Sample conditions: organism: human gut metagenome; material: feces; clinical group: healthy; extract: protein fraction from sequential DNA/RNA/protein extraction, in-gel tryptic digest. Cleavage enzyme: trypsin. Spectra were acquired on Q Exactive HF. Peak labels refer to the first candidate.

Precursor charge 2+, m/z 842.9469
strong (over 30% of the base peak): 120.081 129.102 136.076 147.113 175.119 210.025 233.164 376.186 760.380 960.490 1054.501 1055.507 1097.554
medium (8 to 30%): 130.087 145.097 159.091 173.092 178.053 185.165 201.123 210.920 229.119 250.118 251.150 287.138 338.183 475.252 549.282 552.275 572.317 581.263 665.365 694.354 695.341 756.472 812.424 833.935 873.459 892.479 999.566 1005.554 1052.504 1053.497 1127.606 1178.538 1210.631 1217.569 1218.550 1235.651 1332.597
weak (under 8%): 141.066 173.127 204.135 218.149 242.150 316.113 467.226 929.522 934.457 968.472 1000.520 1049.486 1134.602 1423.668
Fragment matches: y1 (175.119), y5 (572.317), y7 (760.380), y8 (873.459), y9 (960.490), y10 (1097.554), y10++ (549.282), y11 (1210.631), b2 (229.119), b3 (376.186), b4 (475.252), b7 (812.424), a2 (201.123), parent-H2O++ (833.935), internal LHS (338.183), immonium F (120.081)
Proposed peptide: IDFVLHSIGMSPNVR (almost certain, 99%)
Mods: none
Formula: C75H121N21O21S
Theoretical neutral mass: 1683.8767 Da
Precursor mass error: +1.5 ppm
Intensity explained: 40%
Bonds covered: 9 of 14
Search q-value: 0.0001
Observed mass: 1683.879 Da